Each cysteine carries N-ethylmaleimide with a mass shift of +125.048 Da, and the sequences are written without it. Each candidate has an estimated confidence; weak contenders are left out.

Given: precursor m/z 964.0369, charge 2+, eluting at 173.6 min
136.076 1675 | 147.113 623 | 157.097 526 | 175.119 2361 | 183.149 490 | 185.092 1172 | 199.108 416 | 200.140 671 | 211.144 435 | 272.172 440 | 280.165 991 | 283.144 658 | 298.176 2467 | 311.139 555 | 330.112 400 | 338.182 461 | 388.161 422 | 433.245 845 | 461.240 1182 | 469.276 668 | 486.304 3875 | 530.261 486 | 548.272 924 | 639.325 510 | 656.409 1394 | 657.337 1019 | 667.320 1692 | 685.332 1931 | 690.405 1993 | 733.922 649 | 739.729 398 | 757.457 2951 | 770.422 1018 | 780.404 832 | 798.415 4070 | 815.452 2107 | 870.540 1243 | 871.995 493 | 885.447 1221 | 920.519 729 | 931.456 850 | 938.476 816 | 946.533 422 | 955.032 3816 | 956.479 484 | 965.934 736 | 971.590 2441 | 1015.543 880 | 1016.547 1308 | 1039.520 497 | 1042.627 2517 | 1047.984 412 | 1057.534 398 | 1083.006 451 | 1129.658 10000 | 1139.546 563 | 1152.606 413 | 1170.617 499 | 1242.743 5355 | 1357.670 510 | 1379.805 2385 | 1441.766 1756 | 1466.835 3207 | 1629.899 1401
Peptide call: SPIYSHLSATITGLPTIR
Confidence: near certain
Other candidates: nothing close
Modifications: none; Molecular formula: C87H143N23O26; Theoretical neutral mass: 1926.0575 Da; Error: +0.9 ppm; Explained intensity: 88%; From protein: Multidrug resistance protein 4 (Mrp4, Q9VGM1); Stretches of unproven order: G13-L14, P15-I17
Fragment ions:
136.076 Imm-Y
157.097 a2
175.119 y1
183.149 internal PI-CO
185.092 b2
199.108 internal PT
211.144 internal PI
280.165 b3-H2O
298.176 b3
338.182 internal SHL
388.161 internal YSH
433.245 a4
461.240 b4
469.276 y4-NH3
486.304 y4
530.261 b5-H2O
548.272 b5
656.409 y6
657.337 a6
667.320 b6-H2O
685.332 b6
690.405 y13^2
733.922 y14^2
757.457 y7
770.422 a7
780.404 b7-H2O
798.415 b7
815.452 y15^2
870.540 y8
871.995 y16^2
885.447 b8
920.519 y17^2
938.476 b9-H2O
955.032 precursor-H2O^2
956.479 b9
971.590 y9
1039.520 b10-H2O
1042.627 y10
1057.534 b10
1129.658 y11
1152.606 b11-H2O
1170.617 b11
1242.743 y12
1379.805 y13
1441.766 b14
1466.835 y14
1629.899 y15

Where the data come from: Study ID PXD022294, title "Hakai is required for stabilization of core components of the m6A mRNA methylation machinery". The sample is from Drosophila melanogaster. Sample conditions: strain: S2R+; material: cells; genotype: control knockdown (lacZ dsRNA). Protein digestion was performed with trypsin. Acquired on Q Exactive Plus with HCD.